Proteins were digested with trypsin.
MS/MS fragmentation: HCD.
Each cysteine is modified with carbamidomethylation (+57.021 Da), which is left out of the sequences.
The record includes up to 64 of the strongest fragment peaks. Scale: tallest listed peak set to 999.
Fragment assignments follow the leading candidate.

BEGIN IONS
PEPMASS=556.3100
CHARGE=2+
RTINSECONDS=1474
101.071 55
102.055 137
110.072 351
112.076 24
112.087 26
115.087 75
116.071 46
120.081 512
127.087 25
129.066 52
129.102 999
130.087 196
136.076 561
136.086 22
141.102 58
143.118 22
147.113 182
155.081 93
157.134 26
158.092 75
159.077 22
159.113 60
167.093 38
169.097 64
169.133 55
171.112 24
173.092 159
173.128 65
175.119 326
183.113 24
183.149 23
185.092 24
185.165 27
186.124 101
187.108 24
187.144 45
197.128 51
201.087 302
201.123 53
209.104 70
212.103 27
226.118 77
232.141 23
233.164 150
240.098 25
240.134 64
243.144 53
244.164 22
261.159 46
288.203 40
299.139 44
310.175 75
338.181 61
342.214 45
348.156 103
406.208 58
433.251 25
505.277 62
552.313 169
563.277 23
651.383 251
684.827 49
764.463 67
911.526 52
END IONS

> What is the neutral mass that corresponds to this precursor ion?
M = (m/z − 1.00728) × 2 = 1110.605 Da.

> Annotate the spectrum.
{"y1": 147.113, "y2": 310.175, "y5": 552.313, "y6": 651.383, "y7": 764.463, "y8": 911.526, "b2": 201.087, "b3": 348.156, "y1-H2O": 129.102, "y1-NH3": 130.087, "a2": 173.092, "int(GGK)": 243.144, "int(VGGK)": 342.214, "int(GGKY)": 406.208, "imm(E)": 102.055, "imm(F)": 120.081, "imm(Y)": 136.076}

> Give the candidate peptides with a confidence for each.
AEFIVGGKYK
Match confidence: 0.99

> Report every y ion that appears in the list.
y1, y2, y5, y6, y7 and y8.

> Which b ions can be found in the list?
b2 and b3.

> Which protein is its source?
Casein kinase I isoform alpha (CSNK1A1, P48729), residues 9 to 18.